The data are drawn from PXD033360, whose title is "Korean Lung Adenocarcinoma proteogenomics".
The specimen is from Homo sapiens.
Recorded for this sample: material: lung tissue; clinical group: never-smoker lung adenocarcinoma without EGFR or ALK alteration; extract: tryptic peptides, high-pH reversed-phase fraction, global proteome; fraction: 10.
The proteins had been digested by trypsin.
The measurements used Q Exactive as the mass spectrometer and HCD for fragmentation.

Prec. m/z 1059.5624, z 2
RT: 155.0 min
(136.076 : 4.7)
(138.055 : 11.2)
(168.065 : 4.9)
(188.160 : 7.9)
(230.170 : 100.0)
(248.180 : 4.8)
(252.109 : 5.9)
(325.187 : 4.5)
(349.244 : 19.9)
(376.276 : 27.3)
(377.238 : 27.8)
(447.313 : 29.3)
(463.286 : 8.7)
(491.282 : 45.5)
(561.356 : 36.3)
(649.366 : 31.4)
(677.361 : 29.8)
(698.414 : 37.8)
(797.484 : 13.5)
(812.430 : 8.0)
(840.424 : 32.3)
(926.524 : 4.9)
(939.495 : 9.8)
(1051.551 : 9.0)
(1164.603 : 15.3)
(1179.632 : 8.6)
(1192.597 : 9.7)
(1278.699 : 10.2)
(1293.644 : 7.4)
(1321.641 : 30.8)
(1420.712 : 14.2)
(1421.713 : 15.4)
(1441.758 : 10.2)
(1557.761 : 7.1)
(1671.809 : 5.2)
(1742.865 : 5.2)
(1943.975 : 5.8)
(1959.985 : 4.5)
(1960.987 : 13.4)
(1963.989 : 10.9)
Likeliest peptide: [TMT6plex]-FNWYVD[Dehydrated]GVEVHNAK[TMT6plex] (prob. 85%)
Mods: a TMT 6/10/11-plex tag on the N-terminus, dehydration on D6 and a TMT 6/10/11-plex tag on K14; Monoisotopic mass: 2117.1100 Da; Error: +0.1 ppm; Bond coverage: 11 of 13; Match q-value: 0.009
Marked peaks: 230.170: intact tag, 491.282: b2, 698.414: y4, 561.356: y3, 840.424: b4, 649.366: a3, 1321.641: b9, 677.361: b3, 447.313: y2, 377.238: b1, 376.276: y1, 349.244: a1, 1421.713: b10 iso1, 1164.603: a8, 1420.712: b10, 797.484: y5, 1441.758: y11, 1278.699: y10, 939.495: b5, 1192.597: b8, 463.286: a2, 1179.632: y9, 812.430: a4, 1293.644: a9, 1557.761: b11, 252.109: internal HN, 1671.809: b12, 926.524: y6, 136.076: imm. Y